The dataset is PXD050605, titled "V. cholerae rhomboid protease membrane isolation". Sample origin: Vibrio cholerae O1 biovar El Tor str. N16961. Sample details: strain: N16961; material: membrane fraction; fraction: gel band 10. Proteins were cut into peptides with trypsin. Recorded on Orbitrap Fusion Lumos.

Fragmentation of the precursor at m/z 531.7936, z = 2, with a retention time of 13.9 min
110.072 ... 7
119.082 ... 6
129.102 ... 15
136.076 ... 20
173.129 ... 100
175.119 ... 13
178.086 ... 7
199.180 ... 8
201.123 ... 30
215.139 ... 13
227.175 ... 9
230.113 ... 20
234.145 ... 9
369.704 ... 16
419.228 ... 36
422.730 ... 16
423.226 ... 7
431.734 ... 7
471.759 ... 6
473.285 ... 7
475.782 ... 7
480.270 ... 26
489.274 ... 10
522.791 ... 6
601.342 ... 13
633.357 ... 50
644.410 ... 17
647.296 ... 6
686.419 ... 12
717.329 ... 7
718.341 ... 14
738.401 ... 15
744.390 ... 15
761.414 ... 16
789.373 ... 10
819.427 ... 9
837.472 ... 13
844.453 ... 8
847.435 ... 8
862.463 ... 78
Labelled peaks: 234.145 [y2 +SK]; 419.228 [y4 +GQ]; 633.357 [y6 +TI]; 761.414 [y7 +Q]; 862.463 [y8 +T]; 431.734 [y8++]; 201.123 [b2 +SI]; 129.102 [y1-H2O]; 744.390 [y7-NH3]; 844.453 [y8-H2O]; 422.730 [y8-H2O++]; 423.226 [y8-NH3++]; 173.129 [a2]; 522.791 [precursor-H2O++]; 215.139 [internal IT]; 230.113 [internal TQ]
Match: SITQTIGQSK
Estimated probability: 99%
Runners-up: none
Elemental formula: C44H79N13O17
Calculated mass: 1061.5717 Da
Bonds covered: 5 of 9
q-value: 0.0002
Protein: histidine kinase (VC_1084, Q9KT21)
Protein positions: 213-222
Order not fixed by the main ion series: S1-I2, T5-I6, G7-Q8, S9-K10
Likely also present: ILVHQGLQR, charge 2, m/z 532.32; its peaks: 175.119 [y1]; 227.175 [b2]; 473.285 [y4]; 601.342 [y5]; 738.401 [y6]; 837.472 [y7]